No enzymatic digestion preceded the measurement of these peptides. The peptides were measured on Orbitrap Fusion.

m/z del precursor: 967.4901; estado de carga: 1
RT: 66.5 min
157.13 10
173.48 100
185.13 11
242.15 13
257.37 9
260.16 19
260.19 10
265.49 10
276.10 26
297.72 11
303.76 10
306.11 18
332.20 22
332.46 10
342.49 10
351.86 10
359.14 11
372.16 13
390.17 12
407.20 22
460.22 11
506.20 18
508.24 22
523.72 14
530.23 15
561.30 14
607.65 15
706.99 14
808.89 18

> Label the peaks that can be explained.
157.13 a2, 185.13 b2, 242.15 y2-H2O, 260.16 y2, 306.11 internal GTM[Oxidation], 332.20 b3, 407.20 y3, 508.24 y4, 561.30 b6

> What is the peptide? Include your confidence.
1. AIFAGTM[Oxidation]QL [99%]

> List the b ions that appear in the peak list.
b2, b3 and b6.

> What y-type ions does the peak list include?
y2, y3 and y4.

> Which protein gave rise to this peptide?
Volume-regulated anion channel subunit LRRC8D (LRRC8D, Q7L1W4), residues 39 to 47.